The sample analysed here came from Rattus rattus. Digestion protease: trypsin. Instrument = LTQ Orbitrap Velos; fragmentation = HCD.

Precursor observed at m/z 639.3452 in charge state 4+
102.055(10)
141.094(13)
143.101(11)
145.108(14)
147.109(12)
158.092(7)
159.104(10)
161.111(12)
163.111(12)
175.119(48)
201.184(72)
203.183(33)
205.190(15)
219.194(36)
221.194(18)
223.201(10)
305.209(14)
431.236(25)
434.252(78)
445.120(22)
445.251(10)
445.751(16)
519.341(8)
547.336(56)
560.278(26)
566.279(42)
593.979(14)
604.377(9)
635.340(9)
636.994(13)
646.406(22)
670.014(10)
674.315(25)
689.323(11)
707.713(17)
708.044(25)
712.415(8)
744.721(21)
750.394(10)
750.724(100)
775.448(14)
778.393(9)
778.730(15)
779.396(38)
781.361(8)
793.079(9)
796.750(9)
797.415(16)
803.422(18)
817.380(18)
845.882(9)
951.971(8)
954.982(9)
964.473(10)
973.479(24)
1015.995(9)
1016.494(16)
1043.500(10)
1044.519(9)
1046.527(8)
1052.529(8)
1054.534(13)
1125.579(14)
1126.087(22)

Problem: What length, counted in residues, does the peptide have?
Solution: Peptide length = 16 residues.

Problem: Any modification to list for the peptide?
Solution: Yes. The peptide carries the following: an iTRAQ 8-plex tag on the N-terminus and an iTRAQ 8-plex tag on K5.

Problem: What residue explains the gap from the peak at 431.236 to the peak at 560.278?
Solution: Subtraction gives 129.042, which matches the residue mass of glutamate (E) (129.043).

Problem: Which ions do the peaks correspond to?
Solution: 175.119 y1 | 431.236 y3 | 560.278 y4 | 689.323 y5 | 817.380 y6 | 973.479 y7 | 566.279 y9(2+) | 674.315 y11(2+) | 593.979 y12(3+) | 954.982 y13(2+) | 636.994 y13(3+) | 670.014 y14(3+) | 707.713 y15(3+) | 434.252 b1 | 547.336 b2 | 646.406 b3 | 775.448 b4 | 604.377 b5(2+) | 712.415 b7(2+) | 158.092 y1-NH3 | 519.341 a2 | 102.055 imm. E | 305.209 cleaved tag | 708.044 y15(3+) isotope

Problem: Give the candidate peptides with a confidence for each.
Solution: [iTRAQ8plex]-ELVEK[iTRAQ8plex]SEASRQEEQQR
Confidence: 99%
Next best: -